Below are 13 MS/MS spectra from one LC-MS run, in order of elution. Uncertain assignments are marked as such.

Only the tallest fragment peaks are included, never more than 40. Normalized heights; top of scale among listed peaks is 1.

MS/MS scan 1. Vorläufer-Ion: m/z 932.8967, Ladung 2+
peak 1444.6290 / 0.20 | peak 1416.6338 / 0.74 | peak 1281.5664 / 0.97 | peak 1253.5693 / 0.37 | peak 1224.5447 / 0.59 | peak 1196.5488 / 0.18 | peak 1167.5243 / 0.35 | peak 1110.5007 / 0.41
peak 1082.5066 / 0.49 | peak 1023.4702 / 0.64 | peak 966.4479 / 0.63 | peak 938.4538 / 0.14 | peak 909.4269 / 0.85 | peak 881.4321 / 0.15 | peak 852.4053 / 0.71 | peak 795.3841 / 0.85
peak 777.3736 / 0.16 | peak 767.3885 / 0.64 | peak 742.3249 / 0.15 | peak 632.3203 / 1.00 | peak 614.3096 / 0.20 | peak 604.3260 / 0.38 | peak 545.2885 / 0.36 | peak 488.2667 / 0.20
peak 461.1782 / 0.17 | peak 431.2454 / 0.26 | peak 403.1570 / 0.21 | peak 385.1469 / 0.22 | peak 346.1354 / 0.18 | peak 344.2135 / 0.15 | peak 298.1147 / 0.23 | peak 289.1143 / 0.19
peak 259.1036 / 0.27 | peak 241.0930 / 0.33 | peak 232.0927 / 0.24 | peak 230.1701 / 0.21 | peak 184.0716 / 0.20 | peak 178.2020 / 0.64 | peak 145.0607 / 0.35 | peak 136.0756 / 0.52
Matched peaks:
mz,ion
344.21,b2 +[+229.1629]-GG
431.25,b3 +S
488.27,b4 +G
545.29,b5 +G
632.32,b6 +S
795.38,b7 +Y
852.41,b8 +G
909.43,b9 +G
966.45,b10 +G
1023.47,b11 +G
1110.50,b12 +S
1167.52,b13 +G
1224.54,b14 +G
1281.57,b15 +G
1444.63,b16 +Y
145.06,y2-H2O
232.09,y3-H2O
289.11,y4-H2O
346.14,y5-H2O
403.16,y6-H2O
614.31,b6-H2O
777.37,b7-H2O
604.33,a6
767.39,a7
881.43,a9
938.45,a10
1082.51,a12
1196.55,a14
1253.57,a15
1416.63,a16
259.10,internal-GSGG
136.08,imm(Y)
230.17,tag ion
Match: [+229.1629]-GGSGGSYGGGGSGGGYGGGSGS
Confidence in the match: very high
PTMs: a TMT 6/10/11-plex tag on the N-terminus | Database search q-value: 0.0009 | Protein match: Keratin, type I cytoskeletal 9 (KRT9, P35527) | Peptide ends: one end was not made by the enzyme

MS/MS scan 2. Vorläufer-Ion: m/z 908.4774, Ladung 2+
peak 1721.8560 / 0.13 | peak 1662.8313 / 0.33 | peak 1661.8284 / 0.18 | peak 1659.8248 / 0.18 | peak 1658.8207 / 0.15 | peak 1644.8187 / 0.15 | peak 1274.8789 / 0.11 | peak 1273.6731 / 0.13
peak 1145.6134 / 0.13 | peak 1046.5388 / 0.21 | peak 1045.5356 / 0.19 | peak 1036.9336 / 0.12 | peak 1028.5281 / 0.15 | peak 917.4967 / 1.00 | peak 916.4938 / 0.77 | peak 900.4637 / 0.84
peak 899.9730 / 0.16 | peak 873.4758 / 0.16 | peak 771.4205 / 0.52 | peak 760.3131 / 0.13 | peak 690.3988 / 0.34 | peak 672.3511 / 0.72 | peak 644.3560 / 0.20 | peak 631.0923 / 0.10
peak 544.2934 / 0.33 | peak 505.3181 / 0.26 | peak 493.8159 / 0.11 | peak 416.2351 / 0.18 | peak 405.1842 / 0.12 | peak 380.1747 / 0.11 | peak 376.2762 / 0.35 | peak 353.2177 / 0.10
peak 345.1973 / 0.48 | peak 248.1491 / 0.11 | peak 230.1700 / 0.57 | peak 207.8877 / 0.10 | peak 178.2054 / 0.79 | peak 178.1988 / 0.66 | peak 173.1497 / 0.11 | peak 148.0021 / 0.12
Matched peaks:
mz,ion
376.28,y1 +K[+229.1629]
505.32,y2 +E
690.40,y4 +GQ
916.49,y6 +PE
1045.54,y7 +E
345.20,b1 +[+229.1629]-D
416.24,b2 +A
544.29,b3 +Q
672.35,b4 +Q
771.42,b5 +V
900.46,b6 +E
644.36,a4
899.97,p-NH3^2+
230.17,tag ion
1046.54,y7 isotope
Match: [+229.1629]-DAQQVEPEGQEK[+229.1629]
Confidence in the match: very high
PTMs: a TMT 6/10/11-plex tag on the N-terminus and a TMT 6/10/11-plex tag on K12 | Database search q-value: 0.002 | Protein match: Protein PRRC2C (Prrc2c, Q3TLH4)

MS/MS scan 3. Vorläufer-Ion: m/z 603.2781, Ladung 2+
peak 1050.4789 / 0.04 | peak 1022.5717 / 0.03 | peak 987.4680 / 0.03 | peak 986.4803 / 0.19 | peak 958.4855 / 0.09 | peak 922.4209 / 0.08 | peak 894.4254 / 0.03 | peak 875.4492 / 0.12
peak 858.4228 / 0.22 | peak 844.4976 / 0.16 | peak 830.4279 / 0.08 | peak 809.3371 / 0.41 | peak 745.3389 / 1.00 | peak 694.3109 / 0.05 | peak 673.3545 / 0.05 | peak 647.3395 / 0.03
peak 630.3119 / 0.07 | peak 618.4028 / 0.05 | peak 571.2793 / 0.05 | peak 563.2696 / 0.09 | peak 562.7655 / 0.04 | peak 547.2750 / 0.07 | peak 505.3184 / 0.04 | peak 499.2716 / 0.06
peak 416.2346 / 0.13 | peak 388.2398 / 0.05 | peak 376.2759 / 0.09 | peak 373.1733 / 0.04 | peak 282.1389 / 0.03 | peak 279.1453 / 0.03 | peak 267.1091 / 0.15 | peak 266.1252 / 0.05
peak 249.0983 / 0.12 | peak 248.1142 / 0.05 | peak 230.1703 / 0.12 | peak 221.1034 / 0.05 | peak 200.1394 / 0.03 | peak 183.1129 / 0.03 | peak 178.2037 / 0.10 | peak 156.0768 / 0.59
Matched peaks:
mz,ion
156.08,y1 +H
416.23,b2 +[+229.1629]-GE
563.27,b3 +M[+15.9949]
694.31,b4 +M
809.34,b5 +D
922.42,b6 +L
1050.48,b7 +Q
266.13,y2-H2O
267.11,y2-NH3
248.11,y4-NH3^2+
499.27,b3-CH4SO
630.31,b4-CH4SO
745.34,b5-CH4SO
858.42,b6-CH4SO
986.48,b7-CH4SO
388.24,a2
894.43,a6
571.28,p-CH4SO^2+
230.17,tag ion
Match: [+229.1629]-GEM[+15.9949]MDLQH
Confidence in the match: moderate
Close rivals: [+229.1629]-GEMM[+15.9949]DLQH, very low
The peaks do not settle the modification site.

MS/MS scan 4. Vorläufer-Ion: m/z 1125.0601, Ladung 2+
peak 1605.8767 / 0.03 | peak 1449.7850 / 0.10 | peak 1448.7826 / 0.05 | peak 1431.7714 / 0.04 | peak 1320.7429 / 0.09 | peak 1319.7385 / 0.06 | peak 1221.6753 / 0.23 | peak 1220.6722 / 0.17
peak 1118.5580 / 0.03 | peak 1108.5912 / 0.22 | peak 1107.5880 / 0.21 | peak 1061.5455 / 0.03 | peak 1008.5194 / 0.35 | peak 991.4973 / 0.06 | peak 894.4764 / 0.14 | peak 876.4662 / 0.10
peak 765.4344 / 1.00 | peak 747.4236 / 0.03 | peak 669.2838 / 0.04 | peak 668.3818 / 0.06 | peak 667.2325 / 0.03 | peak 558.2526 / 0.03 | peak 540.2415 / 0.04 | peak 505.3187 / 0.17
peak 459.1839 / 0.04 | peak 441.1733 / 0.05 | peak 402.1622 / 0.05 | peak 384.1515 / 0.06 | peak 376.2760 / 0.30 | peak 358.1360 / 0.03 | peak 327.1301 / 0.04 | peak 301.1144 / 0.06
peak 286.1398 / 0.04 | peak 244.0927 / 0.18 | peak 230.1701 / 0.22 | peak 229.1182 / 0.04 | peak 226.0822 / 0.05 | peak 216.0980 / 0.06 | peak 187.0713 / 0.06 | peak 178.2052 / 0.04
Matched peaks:
mz,ion
376.28,y1 +K[+229.1629]
505.32,y2 +E
668.38,y3 +Y
765.43,y4 +P
894.48,y5 +E
1008.52,y6 +N
1107.59,y7 +V
1220.67,y8 +L
1319.74,y9 +V
1448.78,y10 +E
244.09,b2 +NE
402.16,b4 +TG
459.18,b5 +G
747.42,y4-H2O
876.47,y5-H2O
991.50,y6-NH3
226.08,b2-H2O
327.13,b3-H2O
384.15,b4-H2O
441.17,b5-H2O
216.10,a2
187.07,internal-GE
229.12,internal-VE
286.14,internal-EGV
301.11,internal-GGGE
230.17,tag ion
1108.59,y7 isotope
1221.68,y8 isotope
1320.74,y9 isotope
Match: NETGGGEGVEVLVNEPYEK[+229.1629]
Confidence in the match: very high
PTMs: a TMT 6/10/11-plex tag on K19 | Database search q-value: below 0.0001 | Protein match: Phosphatidylinositol transfer protein alpha isoform (Pitpna, P53810)

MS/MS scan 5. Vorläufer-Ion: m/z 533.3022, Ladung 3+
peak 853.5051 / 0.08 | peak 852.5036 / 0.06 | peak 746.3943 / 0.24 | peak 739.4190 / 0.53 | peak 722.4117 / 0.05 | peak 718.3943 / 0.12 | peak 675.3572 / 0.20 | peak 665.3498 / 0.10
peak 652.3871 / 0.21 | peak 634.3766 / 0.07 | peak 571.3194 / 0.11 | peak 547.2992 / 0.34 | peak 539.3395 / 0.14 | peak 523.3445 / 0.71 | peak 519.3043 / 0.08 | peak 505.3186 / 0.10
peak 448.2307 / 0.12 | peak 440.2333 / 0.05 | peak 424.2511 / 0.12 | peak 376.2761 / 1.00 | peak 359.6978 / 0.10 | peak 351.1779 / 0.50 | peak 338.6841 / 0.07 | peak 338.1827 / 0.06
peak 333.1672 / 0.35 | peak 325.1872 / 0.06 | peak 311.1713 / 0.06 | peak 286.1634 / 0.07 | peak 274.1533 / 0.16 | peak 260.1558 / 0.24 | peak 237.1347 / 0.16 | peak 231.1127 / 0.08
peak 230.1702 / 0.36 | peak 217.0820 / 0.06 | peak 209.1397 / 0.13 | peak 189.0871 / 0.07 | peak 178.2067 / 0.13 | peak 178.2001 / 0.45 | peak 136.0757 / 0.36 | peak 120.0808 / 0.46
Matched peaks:
mz,ion
376.28,y1 +K[+229.1629]
523.34,y2 +F
652.39,y3 +E
739.42,y4 +S
852.50,y5 +L
237.13,b2 +HV
351.18,b3 +N
448.23,b4 +P
547.30,b5 +V
274.15,b5^2+
675.36,b6 +Q
338.18,b6^2+
746.39,b7 +A
634.38,y3-H2O
722.41,y11-NH3^2+
333.17,b3-H2O
209.14,a2
519.30,a5
189.09,internal-SE-CO
217.08,internal-SE
311.17,internal-VNP
325.19,internal-PVQ
120.08,imm(F)
230.17,tag ion
Match: HVNPVQALSEFK[+229.1629]
Confidence in the match: very high
PTMs: a TMT 6/10/11-plex tag on K12 | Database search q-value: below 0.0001 | Protein match: Catenin alpha-1 (Ctnna1, P26231)

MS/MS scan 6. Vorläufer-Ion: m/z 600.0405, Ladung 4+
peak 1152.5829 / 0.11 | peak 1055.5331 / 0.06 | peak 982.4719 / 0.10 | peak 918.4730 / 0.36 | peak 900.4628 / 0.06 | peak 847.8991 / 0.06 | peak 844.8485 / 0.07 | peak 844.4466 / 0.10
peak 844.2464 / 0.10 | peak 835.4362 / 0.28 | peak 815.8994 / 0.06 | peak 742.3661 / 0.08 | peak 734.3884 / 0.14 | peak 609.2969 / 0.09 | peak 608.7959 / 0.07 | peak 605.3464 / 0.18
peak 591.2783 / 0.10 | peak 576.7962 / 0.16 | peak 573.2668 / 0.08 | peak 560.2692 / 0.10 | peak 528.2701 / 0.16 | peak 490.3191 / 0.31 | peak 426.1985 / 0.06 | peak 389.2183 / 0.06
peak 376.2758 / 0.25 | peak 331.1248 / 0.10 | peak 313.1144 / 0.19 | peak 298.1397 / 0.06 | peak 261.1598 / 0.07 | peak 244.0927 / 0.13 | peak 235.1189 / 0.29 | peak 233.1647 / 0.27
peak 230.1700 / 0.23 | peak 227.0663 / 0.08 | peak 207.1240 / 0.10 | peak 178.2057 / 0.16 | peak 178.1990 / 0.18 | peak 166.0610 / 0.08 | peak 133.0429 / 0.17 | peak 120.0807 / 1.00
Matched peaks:
mz,ion
376.28,y1 +K[+229.1629]
490.32,y2 +N
605.35,y3 +D
734.39,y4 +E
835.44,y5 +T
982.47,y6 +M[+15.9949]
560.27,y7^2+ +H
608.80,y8^2+ +P
261.16,b2 +FI
389.22,b3 +Q
591.28,b5 +DS
918.47,y6-CH4SO
1055.53,y7-CH4SO
528.27,y7-CH4SO^2+
1152.58,y8-CH4SO
576.80,y8-CH4SO^2+
573.27,b5-H2O
233.16,a2
207.12,internal-PH-CO
235.12,internal-PH
244.09,internal-QD
313.11,internal-QDS-H2O
331.12,internal-QDS
120.08,imm(F)
133.04,imm(C(cam))
230.17,tag ion
609.30,y8^2+ isotope
Match: FIQDSIFGLC[+57.0215]PHM[+15.9949]TEDNK[+229.1629]
Confidence in the match: very high
PTMs: carbamidomethylation on C10, oxidation on M13 and a TMT 6/10/11-plex tag on K18 | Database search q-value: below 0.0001 | Protein match: Protein disulfide-isomerase A3 (Pdia3, P27773)

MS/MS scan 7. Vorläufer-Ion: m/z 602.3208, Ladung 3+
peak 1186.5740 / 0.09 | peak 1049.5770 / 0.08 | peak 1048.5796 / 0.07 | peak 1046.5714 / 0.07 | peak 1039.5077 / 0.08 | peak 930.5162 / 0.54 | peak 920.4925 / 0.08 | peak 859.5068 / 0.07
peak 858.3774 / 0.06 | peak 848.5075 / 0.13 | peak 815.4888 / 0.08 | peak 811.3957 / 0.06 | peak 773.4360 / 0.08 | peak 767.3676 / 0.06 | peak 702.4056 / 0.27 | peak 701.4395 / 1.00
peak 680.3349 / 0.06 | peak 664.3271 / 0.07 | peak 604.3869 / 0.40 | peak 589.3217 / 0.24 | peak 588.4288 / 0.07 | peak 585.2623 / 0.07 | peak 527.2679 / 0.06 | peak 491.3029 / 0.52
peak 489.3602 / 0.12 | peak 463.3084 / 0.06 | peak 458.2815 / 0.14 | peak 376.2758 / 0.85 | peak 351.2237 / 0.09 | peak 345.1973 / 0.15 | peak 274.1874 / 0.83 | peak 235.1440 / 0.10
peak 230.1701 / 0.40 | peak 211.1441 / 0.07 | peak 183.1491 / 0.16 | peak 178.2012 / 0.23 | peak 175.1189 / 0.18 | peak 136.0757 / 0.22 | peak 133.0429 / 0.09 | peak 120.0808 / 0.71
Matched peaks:
mz,ion
376.28,y1 +K[+229.1629]
491.30,y2 +D
604.39,y3 +L
701.44,y4 +P
351.22,y4^2+
848.51,y5 +F
585.26,b8
858.38,b10 +LC[+57.0215]
680.33,b9-H2O
183.15,internal-PL-CO
211.14,internal-PL
120.08,imm(F)
133.04,imm(C(cam))
230.17,tag ion
Match: STGGPGAGLC[+57.0215]VFPLDK[+229.1629]
Confidence in the match: high
PTMs: carbamidomethylation on C10 and a TMT 6/10/11-plex tag on K16 | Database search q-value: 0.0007 | Protein match: Plexin-B2 (Plxnb2, B2RXS4)

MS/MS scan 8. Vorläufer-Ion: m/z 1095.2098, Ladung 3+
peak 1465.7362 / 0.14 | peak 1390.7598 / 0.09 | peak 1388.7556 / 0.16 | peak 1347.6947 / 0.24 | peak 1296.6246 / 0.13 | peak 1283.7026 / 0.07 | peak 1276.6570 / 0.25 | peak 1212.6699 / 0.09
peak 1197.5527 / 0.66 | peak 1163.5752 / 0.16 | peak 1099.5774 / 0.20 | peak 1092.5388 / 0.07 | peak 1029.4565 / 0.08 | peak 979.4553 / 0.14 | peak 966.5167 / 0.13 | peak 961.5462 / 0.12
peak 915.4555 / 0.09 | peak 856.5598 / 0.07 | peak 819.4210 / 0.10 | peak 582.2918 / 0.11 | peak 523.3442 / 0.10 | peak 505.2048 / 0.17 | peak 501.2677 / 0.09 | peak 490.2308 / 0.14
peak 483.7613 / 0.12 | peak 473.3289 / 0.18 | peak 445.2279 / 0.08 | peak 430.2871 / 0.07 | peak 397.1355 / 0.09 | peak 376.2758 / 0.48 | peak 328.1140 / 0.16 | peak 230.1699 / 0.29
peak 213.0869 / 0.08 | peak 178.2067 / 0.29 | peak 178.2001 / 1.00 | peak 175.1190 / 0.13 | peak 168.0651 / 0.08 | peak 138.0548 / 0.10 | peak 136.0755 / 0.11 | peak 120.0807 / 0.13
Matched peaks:
mz,ion
175.12,y1 +R
1029.46,y8
1197.55,y10 +PA
1296.62,y11 +V
430.29,b2 +[+229.1629]-VT
819.42,b6
979.46,b7 +C[+57.0215]
1092.54,b8 +I
1163.58,b9 +A
1276.66,b10 +L
1347.69,b11 +A
505.20,y3-NH3
915.46,b7-CH4SO
1099.58,b9-CH4SO
1283.70,b11-CH4SO
328.11,internal-PDD
136.08,imm(Y)
230.17,tag ion
Match: [+229.1629]-VTM[+15.9949]GGQC[+57.0215]IALAPDDSLLVPAGTSYVW[+31.9898]ER
Confidence in the match: low

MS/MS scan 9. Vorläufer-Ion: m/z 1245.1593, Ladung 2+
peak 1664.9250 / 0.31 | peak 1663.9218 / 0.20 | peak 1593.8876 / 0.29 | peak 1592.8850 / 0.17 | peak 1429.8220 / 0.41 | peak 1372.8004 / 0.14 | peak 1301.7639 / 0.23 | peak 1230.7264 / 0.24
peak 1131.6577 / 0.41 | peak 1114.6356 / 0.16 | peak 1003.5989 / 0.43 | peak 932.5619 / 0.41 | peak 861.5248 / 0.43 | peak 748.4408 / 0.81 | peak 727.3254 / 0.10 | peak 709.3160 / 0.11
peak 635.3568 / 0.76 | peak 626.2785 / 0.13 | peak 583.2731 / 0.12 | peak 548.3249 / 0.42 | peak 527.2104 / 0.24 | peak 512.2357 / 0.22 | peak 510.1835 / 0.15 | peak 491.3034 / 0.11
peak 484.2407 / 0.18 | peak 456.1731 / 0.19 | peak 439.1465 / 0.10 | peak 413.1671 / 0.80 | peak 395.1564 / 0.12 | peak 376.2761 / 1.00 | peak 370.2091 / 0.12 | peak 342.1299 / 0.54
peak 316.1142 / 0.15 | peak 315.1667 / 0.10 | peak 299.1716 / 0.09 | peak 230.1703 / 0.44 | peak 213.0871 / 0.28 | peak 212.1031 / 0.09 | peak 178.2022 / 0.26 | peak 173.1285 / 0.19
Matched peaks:
mz,ion
376.28,y1 +K[+229.1629]
491.30,y2 +D
548.32,y3 +G
635.36,y4 +S
748.44,y5 +L
861.52,y6 +I
932.56,y7 +A
1003.60,y8 +A
1131.66,y9 +Q
1230.73,y10 +V
1301.76,y11 +A
1372.80,y12 +A
1429.82,y13 +G
1592.89,y14 +Y
1663.92,y15 +A
315.17,b3 +SIN
727.33,b7
1114.64,y9-NH3
709.32,b7-H2O
173.13,a2
212.10,internal-NP
213.09,internal-PD
299.17,internal-AVQ
316.11,internal-DEA
342.13,internal-PDE
370.21,internal-AAVQ
413.17,internal-PDEA
456.17,internal-NPDE
512.24,internal-PDEAV
583.27,internal-PDEAVA
230.17,tag ion
1593.89,y14 isotope
1664.93,y15 isotope
Match: SINPDEAVAYGAAVQAAILSGDK[+229.1629]
Confidence in the match: very high
PTMs: a TMT 6/10/11-plex tag on K23 | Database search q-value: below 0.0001 | Protein match: Heat shock cognate 71 kDa protein (Hspa8, P63017)

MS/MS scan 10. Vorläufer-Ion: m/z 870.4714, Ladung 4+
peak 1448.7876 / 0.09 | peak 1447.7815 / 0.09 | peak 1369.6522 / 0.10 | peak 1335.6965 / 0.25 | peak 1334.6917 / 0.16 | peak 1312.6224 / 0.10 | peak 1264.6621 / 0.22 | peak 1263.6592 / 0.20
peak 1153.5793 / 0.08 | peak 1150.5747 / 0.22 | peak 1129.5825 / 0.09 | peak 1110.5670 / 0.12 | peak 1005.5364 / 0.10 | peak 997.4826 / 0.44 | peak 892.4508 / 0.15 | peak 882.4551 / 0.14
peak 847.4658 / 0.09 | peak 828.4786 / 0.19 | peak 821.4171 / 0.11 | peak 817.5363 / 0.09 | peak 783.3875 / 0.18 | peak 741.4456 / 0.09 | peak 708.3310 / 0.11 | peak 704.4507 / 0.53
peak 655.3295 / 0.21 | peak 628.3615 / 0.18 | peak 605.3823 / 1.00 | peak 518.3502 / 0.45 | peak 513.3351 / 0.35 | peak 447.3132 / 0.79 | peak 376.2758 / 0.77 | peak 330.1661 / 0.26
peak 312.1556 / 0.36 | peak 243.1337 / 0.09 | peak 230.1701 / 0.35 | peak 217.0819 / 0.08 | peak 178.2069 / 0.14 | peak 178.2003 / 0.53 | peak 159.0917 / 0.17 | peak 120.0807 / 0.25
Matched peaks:
mz,ion
376.28,y1 +K[+229.1629]
447.31,y2 +A
518.35,y3 +A
605.38,y4 +S
704.45,y5 +V
817.54,y6 +I
217.08,b2 +DT
330.17,b3 +L
1150.57,b11
1263.66,b12 +L
1334.69,b13 +A
1447.78,b14 +L
312.16,b3-H2O
243.13,internal-LE
230.17,tag ion
1264.66,b12 isotope
1335.70,b13 isotope
1448.79,b14 isotope
Match: DTLLPVSHSEALALM[+15.9949]NQNLDLLEGAIVSAAK[+229.1629]
Confidence in the match: high
PTMs: oxidation on M15 and a TMT 6/10/11-plex tag on K31 | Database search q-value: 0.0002 | Protein match: Pantetheinase (Vnn1, Q9Z0K8)

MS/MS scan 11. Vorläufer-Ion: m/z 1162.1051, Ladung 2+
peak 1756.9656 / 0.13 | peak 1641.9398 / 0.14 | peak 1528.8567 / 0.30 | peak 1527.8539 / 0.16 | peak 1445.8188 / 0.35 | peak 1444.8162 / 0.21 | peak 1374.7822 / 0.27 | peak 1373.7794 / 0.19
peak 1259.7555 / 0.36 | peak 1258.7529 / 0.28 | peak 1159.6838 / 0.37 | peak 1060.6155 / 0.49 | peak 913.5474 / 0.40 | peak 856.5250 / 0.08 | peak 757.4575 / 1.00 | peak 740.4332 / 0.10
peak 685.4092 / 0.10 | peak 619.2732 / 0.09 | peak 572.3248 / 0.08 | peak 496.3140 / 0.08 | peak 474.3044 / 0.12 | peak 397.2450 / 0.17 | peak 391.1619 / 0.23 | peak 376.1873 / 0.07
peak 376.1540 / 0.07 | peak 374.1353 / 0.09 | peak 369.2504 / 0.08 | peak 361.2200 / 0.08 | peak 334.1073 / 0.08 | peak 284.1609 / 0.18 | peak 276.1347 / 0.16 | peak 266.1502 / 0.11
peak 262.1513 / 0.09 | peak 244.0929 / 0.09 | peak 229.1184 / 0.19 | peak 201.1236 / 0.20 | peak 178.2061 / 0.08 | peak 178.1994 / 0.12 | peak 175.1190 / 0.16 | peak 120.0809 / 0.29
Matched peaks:
mz,ion
175.12,y1 +R
262.15,y2 +S
361.22,y3 +V
474.30,y4 +I
757.46,y7 +PSV
856.53,y8 +V
913.55,y9 +G
1060.62,y10 +F
1159.68,y11 +V
1258.75,y12 +V
1373.78,y13 +D
1444.82,y14 +A
229.12,b2 +DL
376.19,b3 +F
619.27,b5 +QD
740.43,y7-NH3
1527.85,y15-CH4SO
201.12,a2
244.09,internal-QD
266.15,internal-VPS-H2O
276.13,internal-FQ
284.16,internal-VPS
334.11,internal-M[+15.9949]AD
376.15,internal-DLM[+15.9949]
391.16,internal-FQD
397.25,internal-PSVI
496.31,internal-PSVIV
120.08,imm(F)
1259.76,y12 isotope
1374.78,y13 isotope
1445.82,y14 isotope
Match: DLFQDLM[+15.9949]ADVVFGVPSVIVSR
Confidence in the match: very high
PTMs: oxidation on M7 | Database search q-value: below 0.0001 | Protein match: Carboxylesterase 1D (Ces1d, Q8VCT4)

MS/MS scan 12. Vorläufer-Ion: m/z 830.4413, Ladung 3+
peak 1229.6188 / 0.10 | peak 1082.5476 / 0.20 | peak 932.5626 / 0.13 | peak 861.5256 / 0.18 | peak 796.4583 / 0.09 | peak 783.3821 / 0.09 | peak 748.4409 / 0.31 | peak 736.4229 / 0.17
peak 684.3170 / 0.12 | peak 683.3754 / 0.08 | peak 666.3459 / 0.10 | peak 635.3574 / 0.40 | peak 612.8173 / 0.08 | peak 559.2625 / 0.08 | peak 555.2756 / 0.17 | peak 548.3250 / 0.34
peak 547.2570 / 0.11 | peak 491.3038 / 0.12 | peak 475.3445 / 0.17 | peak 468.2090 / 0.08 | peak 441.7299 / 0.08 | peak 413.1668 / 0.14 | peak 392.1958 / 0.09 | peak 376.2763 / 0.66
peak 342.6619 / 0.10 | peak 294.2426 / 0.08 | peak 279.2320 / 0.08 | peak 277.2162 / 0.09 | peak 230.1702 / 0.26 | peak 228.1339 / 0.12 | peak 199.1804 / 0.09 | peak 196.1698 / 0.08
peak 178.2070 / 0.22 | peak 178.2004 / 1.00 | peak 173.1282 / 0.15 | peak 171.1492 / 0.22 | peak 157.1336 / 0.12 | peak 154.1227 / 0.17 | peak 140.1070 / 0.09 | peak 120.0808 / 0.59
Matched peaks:
mz,ion
376.28,y1 +K[+229.1629]
491.30,y2 +D
548.33,y3 +G
635.36,y4 +S
748.44,y5 +L
861.53,y6 +I
932.56,y7 +A
173.13,a2
413.17,internal-PDEA
230.17,tag ion
Match: SINPDEAVAYGAAVQAAILSGDK[+229.1629]
Confidence in the match: high
PTMs: a TMT 6/10/11-plex tag on K23 | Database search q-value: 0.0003 | Protein match: Heat shock cognate 71 kDa protein (Hspa8, P63017)

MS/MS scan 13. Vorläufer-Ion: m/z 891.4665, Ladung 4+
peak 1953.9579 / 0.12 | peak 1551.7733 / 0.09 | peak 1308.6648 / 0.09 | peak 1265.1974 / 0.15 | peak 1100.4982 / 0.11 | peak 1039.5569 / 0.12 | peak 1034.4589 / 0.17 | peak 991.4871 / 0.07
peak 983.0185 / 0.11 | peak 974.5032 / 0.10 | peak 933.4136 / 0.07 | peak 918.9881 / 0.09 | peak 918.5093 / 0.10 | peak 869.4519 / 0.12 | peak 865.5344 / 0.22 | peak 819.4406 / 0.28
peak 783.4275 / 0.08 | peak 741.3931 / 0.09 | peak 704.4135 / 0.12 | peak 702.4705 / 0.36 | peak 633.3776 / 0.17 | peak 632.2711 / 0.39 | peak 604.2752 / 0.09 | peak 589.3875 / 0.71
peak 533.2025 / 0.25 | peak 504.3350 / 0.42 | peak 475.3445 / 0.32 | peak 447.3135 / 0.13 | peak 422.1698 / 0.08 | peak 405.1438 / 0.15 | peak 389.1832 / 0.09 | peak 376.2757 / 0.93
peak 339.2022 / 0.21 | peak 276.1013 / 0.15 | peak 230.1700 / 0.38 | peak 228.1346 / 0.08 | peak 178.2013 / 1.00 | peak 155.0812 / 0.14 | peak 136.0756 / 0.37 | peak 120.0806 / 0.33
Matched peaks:
mz,ion
376.28,y1 +K[+229.1629]
475.34,y2 +V
589.39,y3 +N
702.47,y4 +I
865.53,y5 +Y
783.43,y11^2+
869.45,y13^2+ +GD
918.99,y14^2+ +V
983.02,y15^2+ +Q
1039.56,y16^2+ +L
1265.20,y21^2+
276.10,b2 +M[+15.9949]Q
405.14,b3 +E
533.20,b4 +Q
632.27,b5 +V
933.41,b8 +PGF
1034.46,b9 +T
974.50,y15-NH3^2+
1308.66,b13-CH4SO
604.28,a5
155.08,internal-PG
228.13,internal-QV
339.20,internal-PGLA
120.08,imm(F)
136.08,imm(Y)
230.17,tag ion
Match: M[+15.9949]QEQVPGFTPGLAILQVGDRDDSNLYINVK[+229.1629]
Confidence in the match: very high
PTMs: oxidation on M1 and a TMT 6/10/11-plex tag on K30 | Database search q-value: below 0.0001 | Protein match: C-1-tetrahydrofolate synthase, cytoplasmic (Mthfd1, Q922D8)

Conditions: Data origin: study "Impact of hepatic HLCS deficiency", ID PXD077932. The specimen is from Mus musculus. Enzyme: trypsin. Setup: Orbitrap Fusion Lumos, HCD.